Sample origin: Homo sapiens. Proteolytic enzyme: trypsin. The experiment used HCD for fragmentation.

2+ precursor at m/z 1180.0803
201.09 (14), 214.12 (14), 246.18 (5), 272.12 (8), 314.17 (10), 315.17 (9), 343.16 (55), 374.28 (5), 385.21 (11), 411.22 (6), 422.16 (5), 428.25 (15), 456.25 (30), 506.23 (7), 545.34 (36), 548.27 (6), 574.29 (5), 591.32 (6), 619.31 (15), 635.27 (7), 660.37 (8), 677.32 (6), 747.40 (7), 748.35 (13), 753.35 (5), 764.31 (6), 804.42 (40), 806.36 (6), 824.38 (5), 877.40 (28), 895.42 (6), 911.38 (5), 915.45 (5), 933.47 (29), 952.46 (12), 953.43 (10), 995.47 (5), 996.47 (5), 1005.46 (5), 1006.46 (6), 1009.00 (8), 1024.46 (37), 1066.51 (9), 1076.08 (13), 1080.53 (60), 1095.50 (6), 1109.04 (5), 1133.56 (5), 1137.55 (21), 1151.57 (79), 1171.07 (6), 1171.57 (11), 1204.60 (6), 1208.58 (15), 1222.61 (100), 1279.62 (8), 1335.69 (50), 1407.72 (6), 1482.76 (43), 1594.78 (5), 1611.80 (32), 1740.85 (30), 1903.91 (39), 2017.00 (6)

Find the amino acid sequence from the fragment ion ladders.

The uncharged mass of the precursor at m/z 1180.0803 (2+) is 2358.146 Da.

y series | from C-terminus | start H2O + H+ (19.018):
y2 246.18: +227.16 = a mass that would fit K + V
y3 374.28: +128.10 = K
y5 545.34: +171.06 = a mass that would fit G + N
y6 660.37: +115.03 = D
y7 747.40: +87.03 = S
y8 804.42: +57.02 = G
y9 933.47: +129.05 = E
y10 1080.53: +147.06 = F
y11 1151.57: +71.04 = A
y12 1222.61: +71.04 = A
y13 1335.69: +113.08 = L/I
y14 1482.76: +147.07 = F
y15 1611.80: +129.04 = E
y16 1740.85: +129.05 = E
y17 1903.91: +163.06 = Y
y18 2017.00: +113.09 = L/I
Interval from the last y ion to the full peptide (MH+): 342.15 = a gap (residues unknown)

The b-ion series, read from the N-terminus, with a start of 1.007 (one proton):
b 214.12: +213.11 = a mass that would fit G + R, or N + V
b 343.16: +129.04 = E
b 456.25: +113.09 = L/I
b 619.31: +163.06 = Y
b 748.35: +129.04 = E
b 877.40: +129.05 = E
b 1024.46: +147.06 = F
b 1137.55: +113.09 = L/I
b 1208.58: +71.03 = A
b 1279.62: +71.04 = A

So far the sequence reads [213.11 Da]ELYEEFLAAFEGSD[171.06 Da]K[227.16 Da], with masses in place of the unread parts. L = Leu or Ile.

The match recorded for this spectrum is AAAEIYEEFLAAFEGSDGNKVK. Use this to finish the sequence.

AAA accounts for the 213.11 gap (calc. 213.111).
GN accounts for the 171.06 gap (calc. 171.064).
VK accounts for the 227.16 gap (calc. 227.163).
Peptide mass: 2358.138 Da (calculated).

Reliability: 99%
Peak annotations: y2 246.18, y3 374.28, y5 545.34, y6 660.37, y7 747.40, y8 804.42, y9 933.47, y10 1080.53, y11 1151.57, y12 1222.61, y13 1335.69, y14 1482.76, y15 1611.80, y16 1740.85, y17 1903.91, y17²⁺ 952.46, y18 2017.00, y18²⁺ 1009.00, y20²⁺ 1109.04, b3 214.12, b4 343.16, b5 456.25, b6 619.31, b7 748.35, b8 877.40, b9 1024.46, b10 1137.55, b11 1208.58, b12 1279.62, y9-H2O 915.45, y11-H2O 1133.56, y12-H2O 1204.60, y15-NH3 1594.78, b9-H2O 1006.46, a4 315.17, a5 428.25, a6 591.32, a9 996.47, p-H2O²⁺ 1171.07, p-NH3²⁺ 1171.57, internal AE 201.09, internal AAE 272.12, internal AEI 314.17, internal AAEI 385.21, internal YEE 422.16